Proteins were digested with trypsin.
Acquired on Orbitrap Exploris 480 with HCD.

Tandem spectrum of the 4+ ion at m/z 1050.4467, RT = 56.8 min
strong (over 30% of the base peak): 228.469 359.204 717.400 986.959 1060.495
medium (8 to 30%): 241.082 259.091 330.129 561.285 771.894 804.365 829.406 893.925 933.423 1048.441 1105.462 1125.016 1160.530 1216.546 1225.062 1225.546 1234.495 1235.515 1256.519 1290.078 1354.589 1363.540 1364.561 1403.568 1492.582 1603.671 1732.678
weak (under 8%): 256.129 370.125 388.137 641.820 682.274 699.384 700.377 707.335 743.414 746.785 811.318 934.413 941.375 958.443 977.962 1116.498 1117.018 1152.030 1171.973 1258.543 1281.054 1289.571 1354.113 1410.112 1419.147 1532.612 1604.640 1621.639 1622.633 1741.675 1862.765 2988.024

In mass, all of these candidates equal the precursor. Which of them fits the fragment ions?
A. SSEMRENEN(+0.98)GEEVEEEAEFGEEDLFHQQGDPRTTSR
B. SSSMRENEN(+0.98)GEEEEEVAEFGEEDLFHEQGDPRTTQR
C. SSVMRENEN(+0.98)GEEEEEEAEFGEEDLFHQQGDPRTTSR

Chosen: C (SSVMRENEN(+0.98)GEEEEEEAEFGEEDLFHQQGDPRTTSR). The b and y ion matches total 20 for A, 1 for B and 28 for C.

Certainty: 98%
Matched peaks: y(6) 717.40; y(6)++ 359.20; y(11)++ 641.82; y(13)++ 771.89; y(14)++ 829.41; y(15)++ 893.93; y(16)++ 958.44; y(17)++ 986.96; y(18)++ 1060.50; y(18)+++ 707.34; y(19)++ 1125.02; y(20)++ 1160.53; y(21)++ 1225.06; y(22)++ 1289.57; y(23)++ 1354.11; b(5) 561.29; b(7) 804.37; b(8) 933.42; b(9) 1048.44; b(10) 1105.46; b(11) 1234.50; b(12) 1363.54; b(12)++ 682.27; b(13) 1492.58; b(13)++ 746.79; b(14) 1621.64; b(14)++ 811.32; b(30)++ 1741.68; y(6)-H2O 699.38; y(6)-NH3 700.38; y(17)-H2O++ 977.96; y(19)-NH3++ 1116.50; y(20)-NH3++ 1152.03; y(21)-NH3++ 1216.55; y(22)-NH3++ 1281.05; y(24)-NH3++ 1410.11; b(3)-H2O 256.13; b(15)-H2O 1732.68; int. EE-H2O 241.08; int. EE 259.09; int. EEA 330.13; int. EEE-H2O 370.13; int. EEE 388.14; y(22)++ M+1 1290.08; b(14) M+1 1622.63